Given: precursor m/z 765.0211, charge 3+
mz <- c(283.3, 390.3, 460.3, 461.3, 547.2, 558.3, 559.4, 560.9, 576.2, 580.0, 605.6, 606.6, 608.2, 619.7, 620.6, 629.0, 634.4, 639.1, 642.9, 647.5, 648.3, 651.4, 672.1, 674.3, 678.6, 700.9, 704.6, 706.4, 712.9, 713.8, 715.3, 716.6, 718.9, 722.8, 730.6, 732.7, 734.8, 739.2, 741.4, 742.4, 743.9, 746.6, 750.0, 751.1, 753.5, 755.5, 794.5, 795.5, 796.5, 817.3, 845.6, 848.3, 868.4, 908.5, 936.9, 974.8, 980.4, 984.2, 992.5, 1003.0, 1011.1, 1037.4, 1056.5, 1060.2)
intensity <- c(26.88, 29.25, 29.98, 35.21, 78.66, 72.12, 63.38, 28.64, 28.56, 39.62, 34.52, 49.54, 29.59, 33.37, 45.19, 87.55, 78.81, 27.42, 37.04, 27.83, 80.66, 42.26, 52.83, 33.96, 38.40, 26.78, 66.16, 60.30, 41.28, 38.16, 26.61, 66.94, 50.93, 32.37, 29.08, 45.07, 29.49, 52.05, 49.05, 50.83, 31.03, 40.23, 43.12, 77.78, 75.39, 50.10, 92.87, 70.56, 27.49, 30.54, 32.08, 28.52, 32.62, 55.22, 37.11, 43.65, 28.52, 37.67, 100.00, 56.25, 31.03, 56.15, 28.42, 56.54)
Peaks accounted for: 460.3 y4+, 547.2 y5+, 634.4 y6+, 794.5 y7+, 980.4 y9+, 1037.4 y10+, 868.4 b7+, 1056.5 b9+, 629.0 b11++, 1060.2 b20++, 283.3 a2+
What it could be:
* YFFSSHVSTAEGGEC(+57.02)SSTAIR [near certain]
Molecular formula: C98H145N27O35S
Precursor error: +13.0 ppm
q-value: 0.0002

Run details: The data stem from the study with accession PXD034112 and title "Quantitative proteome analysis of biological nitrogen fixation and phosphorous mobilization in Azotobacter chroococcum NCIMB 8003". Digestion enzyme: trypsin. How were the spectra acquired? On Orbitrap Fusion, using CID. Fragments were measured at unit resolution, so match them within 0.5 m/z.